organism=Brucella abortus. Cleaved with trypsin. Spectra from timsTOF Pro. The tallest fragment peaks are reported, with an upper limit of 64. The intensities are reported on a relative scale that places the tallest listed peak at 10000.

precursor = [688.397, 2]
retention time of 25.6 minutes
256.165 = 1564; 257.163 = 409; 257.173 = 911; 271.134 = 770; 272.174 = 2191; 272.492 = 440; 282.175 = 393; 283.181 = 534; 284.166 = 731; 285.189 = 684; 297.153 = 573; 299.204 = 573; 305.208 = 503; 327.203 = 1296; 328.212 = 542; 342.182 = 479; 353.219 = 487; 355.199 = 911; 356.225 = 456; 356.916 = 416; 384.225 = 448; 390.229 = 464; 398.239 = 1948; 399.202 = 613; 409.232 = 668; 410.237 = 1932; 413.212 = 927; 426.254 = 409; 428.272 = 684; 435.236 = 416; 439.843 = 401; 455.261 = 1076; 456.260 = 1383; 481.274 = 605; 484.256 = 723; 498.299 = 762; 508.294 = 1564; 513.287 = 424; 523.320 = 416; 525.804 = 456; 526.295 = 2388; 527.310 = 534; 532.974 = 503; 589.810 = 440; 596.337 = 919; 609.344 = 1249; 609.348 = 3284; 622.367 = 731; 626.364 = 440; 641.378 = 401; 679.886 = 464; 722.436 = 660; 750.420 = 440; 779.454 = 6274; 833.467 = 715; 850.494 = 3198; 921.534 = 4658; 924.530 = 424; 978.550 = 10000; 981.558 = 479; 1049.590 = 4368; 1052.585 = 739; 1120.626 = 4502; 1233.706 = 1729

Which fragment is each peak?
y2 +PR = 272.174 | y3 +H = 409.232 | y4 +V = 508.294 | y5 +T = 609.348 | y6 +L = 722.436 | y7 +G = 779.454 | y7^2 = 390.229 | y8 +A = 850.494 | y9 +A = 921.534 | y10 +G = 978.550 | y11 +A = 1049.590 | y12 +A = 1120.626 | y13 +L = 1233.706 | b3 +AAL = 256.165 | b4 +A = 327.203 | b5 +A = 398.239 | b6 +G = 455.261 | b7 +A = 526.295 | y8-17 = 833.467 | y10-17^2 = 481.274 | p-17^2 = 679.886 | TVHP internal = 435.236

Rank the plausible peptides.
AALAAGAAGLTVHPR (confidence 0.99)

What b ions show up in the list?
b3, b4, b5, b6 and b7.

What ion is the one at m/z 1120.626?
That's y12 at m/z 1120.626, in other words the last 12 residues (AAGAAGLTVHPR), charge 1+.

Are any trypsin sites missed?
The peptide contains none.